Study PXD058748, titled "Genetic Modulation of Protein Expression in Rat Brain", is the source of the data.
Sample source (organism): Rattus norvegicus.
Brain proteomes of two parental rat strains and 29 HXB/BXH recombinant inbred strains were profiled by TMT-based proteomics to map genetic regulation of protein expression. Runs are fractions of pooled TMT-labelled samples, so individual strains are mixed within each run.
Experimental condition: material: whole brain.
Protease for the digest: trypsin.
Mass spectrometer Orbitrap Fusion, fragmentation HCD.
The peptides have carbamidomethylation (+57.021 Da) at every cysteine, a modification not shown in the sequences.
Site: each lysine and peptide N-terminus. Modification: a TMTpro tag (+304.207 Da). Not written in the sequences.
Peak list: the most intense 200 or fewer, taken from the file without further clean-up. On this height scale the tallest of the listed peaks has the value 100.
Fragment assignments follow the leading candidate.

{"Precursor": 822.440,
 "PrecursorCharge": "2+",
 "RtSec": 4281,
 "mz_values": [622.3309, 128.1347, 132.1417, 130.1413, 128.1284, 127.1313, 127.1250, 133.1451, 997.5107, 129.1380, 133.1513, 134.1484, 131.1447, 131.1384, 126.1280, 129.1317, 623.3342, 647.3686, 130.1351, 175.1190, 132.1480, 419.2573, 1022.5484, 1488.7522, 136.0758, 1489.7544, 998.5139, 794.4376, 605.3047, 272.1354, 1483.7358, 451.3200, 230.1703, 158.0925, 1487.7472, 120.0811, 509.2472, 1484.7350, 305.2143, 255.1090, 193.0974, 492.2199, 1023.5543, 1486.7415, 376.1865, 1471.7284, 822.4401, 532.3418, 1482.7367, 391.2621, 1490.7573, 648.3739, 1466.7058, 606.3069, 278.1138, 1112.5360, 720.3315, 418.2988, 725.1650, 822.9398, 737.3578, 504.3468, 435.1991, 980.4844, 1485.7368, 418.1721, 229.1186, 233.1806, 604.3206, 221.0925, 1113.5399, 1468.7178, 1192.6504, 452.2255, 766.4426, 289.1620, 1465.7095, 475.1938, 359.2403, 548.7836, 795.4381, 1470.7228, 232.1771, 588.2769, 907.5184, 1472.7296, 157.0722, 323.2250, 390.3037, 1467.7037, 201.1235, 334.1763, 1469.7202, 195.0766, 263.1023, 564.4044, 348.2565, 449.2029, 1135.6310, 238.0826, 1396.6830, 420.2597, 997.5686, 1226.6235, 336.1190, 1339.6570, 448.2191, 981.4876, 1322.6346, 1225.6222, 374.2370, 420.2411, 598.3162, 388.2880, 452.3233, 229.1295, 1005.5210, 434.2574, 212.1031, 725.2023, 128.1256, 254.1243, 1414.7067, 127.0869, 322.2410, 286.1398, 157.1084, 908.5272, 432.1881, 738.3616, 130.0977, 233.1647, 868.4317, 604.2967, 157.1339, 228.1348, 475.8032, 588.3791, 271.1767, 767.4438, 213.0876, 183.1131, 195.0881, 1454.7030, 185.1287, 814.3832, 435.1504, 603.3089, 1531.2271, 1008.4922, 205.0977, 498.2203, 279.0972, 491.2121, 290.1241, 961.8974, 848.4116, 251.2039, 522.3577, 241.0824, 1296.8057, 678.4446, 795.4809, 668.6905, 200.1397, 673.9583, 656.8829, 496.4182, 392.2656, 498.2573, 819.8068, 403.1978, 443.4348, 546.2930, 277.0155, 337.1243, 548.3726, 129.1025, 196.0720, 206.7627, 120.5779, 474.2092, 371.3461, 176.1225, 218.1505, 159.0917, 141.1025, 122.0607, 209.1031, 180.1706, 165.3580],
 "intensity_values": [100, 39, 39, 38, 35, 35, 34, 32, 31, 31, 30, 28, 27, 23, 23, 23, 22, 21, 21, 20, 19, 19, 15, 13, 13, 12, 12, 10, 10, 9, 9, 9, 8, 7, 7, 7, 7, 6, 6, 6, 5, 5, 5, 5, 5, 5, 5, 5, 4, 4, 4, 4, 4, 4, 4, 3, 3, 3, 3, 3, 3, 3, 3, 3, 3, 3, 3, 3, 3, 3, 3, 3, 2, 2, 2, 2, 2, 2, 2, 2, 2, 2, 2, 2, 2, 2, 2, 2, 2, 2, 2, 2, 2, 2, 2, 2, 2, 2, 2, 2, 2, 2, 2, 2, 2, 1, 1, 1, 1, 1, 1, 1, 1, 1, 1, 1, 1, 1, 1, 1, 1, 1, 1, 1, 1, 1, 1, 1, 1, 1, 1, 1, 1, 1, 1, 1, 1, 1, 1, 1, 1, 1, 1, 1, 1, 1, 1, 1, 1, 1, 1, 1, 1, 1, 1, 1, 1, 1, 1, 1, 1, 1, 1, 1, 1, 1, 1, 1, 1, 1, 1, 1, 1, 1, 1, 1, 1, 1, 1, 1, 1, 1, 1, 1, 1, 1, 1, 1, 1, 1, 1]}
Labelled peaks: 120.08 (Imm-F), 126.13 (tag reporter), 127.13 (tag reporter), 127.13 (tag reporter), 128.13 (tag reporter), 128.13 (tag reporter), 128.13 (tag reporter), 129.13 (tag reporter), 129.14 (tag reporter), 130.14 (tag reporter), 130.14 (tag reporter), 131.14 (tag reporter), 131.14 (tag reporter), 132.14 (tag reporter), 132.15 (tag reporter), 133.15 (tag reporter), 133.15 (tag reporter), 134.15 (tag reporter), 136.08 (Imm-Y), 157.11 (y1-H2O), 158.09 (y1-NH3), 175.12 (y1), 176.12 (y1 iso1), 193.10 (internal GY-CO), 201.12 (internal LD-CO), 221.09 (internal GY), 229.12 (internal LD), 263.10 (internal DF), 272.14 (y2-NH3), 278.11 (internal YN), 286.14 (internal DLG), 289.16 (y2), 305.21 (intact tag), 334.18 (internal LGY), 376.19 (internal LDF), 391.26 (a1), 392.27 (a1 iso1), 419.26 (b1), 420.26 (b1 iso1), 435.20 (y3-NH3), 448.22 (internal LGYN), 449.20 (internal DLGY), 452.23 (y3), 491.21 (internal DFLD), 492.22 (y4-NH3), 504.35 (a2), 509.25 (y4), 532.34 (b2), 605.30 (y5-NH3), 606.31 (y5-NH3 iso1), 622.33 (y5), 623.33 (y5 iso1), 647.37 (b3), 648.37 (b3 iso1), 720.33 (y6-NH3), 737.36 (y6), 738.36 (y6 iso1), 766.44 (a4), 767.44 (a4 iso1), 794.44 (b4), 795.44 (b4 iso1), 822.44 (precursor^2), 822.94 (precursor^2 iso1), 907.52 (b5), 908.53 (b5 iso1), 980.48 (y8-NH3), 981.49 (y8-NH3 iso1), 997.51 (y8), 998.51 (y8 iso1), 1005.52 (b6-NH3), 1022.55 (b6), 1023.55 (b6 iso1), 1112.54 (y9), 1113.54 (y9 iso1), 1135.63 (b7), 1192.65 (b8), 1225.62 (y10), 1226.62 (y10 iso1)
Top candidate: NLDFLDLGYNR 0.99
Elemental formula: C68[13C]7H115N17[15N]2O22
Calculated mass: 1642.8640 Da
Source protein: Leucine-rich repeat transmembrane neuronal protein 4 (Lrrtm4, B4F7C5)
Precursor neutral mass: 1642.865 Da
Order not shown by the fragments: none